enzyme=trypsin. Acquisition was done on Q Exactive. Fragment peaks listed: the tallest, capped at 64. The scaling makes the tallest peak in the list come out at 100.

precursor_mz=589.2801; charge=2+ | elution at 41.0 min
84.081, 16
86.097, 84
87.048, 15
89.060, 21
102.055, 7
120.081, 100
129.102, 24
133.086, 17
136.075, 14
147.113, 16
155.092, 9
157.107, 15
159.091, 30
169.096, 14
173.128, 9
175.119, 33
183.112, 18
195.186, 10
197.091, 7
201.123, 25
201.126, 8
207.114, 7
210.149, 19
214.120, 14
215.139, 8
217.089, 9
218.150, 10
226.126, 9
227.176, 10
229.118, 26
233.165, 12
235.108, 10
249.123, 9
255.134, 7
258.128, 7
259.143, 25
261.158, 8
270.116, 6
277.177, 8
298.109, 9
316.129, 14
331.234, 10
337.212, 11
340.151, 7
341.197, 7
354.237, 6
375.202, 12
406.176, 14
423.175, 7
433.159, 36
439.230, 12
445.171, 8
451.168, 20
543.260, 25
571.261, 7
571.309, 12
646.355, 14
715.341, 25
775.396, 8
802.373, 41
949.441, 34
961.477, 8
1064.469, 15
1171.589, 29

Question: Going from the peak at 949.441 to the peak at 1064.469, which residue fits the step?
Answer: The match is aspartate (D): gap 115.028, residue mass 115.027.

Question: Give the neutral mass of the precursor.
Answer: With 1.00728 as the proton mass, (m/z − 1.00728) × 2 = 1176.546 Da.

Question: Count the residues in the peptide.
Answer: It has 9 residues.

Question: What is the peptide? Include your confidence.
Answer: LDFSEFYTR
ID confidence: confident

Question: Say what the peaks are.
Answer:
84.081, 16 unassigned
86.097, 84 imm(L/I)
87.048, 15 unassigned
89.060, 21 unassigned
102.055, 7 imm(E)
120.081, 100 imm(F)
129.102, 24 unassigned
133.086, 17 unassigned
136.075, 14 imm(Y)
147.113, 16 unassigned
155.092, 9 unassigned
157.107, 15 y1-18
159.091, 30 unassigned
169.096, 14 unassigned
173.128, 9 unassigned
175.119, 33 y1
183.112, 18 unassigned
195.186, 10 unassigned
197.091, 7 unassigned
201.123, 25 a2
201.126, 8 unassigned
207.114, 7 unassigned
210.149, 19 unassigned
214.120, 14 unassigned
215.139, 8 unassigned
217.089, 9 unassigned
218.150, 10 unassigned
226.126, 9 unassigned
227.176, 10 unassigned
229.118, 26 b2
233.165, 12 unassigned
235.108, 10 unassigned
249.123, 9 unassigned
255.134, 7 unassigned
258.128, 7 unassigned
259.143, 25 y2-17
261.158, 8 unassigned
270.116, 6 unassigned
277.177, 8 unassigned
298.109, 9 unassigned
316.129, 14 unassigned
331.234, 10 unassigned
337.212, 11 unassigned
340.151, 7 unassigned
341.197, 7 unassigned
354.237, 6 unassigned
375.202, 12 unassigned
406.176, 14 unassigned
423.175, 7 unassigned
433.159, 36 unassigned
439.230, 12 y3
445.171, 8 unassigned
451.168, 20 unassigned
543.260, 25 unassigned
571.261, 7 unassigned
571.309, 12 unassigned
646.355, 14 unassigned
715.341, 25 y5
775.396, 8 unassigned
802.373, 41 y6
949.441, 34 y7
961.477, 8 unassigned
1064.469, 15 y8
1171.589, 29 unassigned

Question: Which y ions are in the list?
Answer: y1, y3, y5, y6, y7 and y8.